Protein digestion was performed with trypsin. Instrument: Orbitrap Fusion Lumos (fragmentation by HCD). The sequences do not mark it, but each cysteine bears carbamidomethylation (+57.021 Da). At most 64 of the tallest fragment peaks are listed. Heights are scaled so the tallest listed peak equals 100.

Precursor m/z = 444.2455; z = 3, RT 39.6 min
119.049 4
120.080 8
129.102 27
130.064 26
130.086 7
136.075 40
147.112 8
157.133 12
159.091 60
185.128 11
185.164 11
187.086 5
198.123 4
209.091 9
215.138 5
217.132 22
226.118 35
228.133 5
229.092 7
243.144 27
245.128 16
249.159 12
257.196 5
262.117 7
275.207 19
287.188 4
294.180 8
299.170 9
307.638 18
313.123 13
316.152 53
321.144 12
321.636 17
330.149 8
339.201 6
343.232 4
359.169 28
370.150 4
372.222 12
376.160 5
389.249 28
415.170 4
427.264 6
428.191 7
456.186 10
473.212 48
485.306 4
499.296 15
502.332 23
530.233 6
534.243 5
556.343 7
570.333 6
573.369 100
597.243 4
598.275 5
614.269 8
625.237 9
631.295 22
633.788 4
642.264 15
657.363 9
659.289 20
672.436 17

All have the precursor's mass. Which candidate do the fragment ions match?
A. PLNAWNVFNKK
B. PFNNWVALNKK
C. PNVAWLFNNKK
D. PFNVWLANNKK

PFNNWVALNKK (B).

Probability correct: 99%
Annotation: 147.11 y1 +K, 275.21 y2 +K, 389.25 y3 +N, 502.33 y4 +L, 573.37 y5 +A, 287.19 y5(2+), 672.44 y6 +V, 245.13 b2 +PF, 359.17 b3 +N, 473.21 b4 +N, 659.29 b5 +W, 129.10 y1-H2O, 130.09 y1-NH3, 257.20 y2-H2O, 372.22 y3-NH3, 485.31 y4-NH3, 556.34 y5-NH3, 456.19 b4-NH3, 642.26 b5-NH3, 217.13 a2, 631.30 a5, 157.13 int. AL-CO, 185.13 int. AL, 228.13 int. LN, 229.09 int. NN, 243.14 int. NK, 262.12 int. FN, 299.17 int. ALN, 376.16 int. FNN, 415.17 int. NNW, 427.26 int. ALNK, 120.08 imm. F, 159.09 imm. W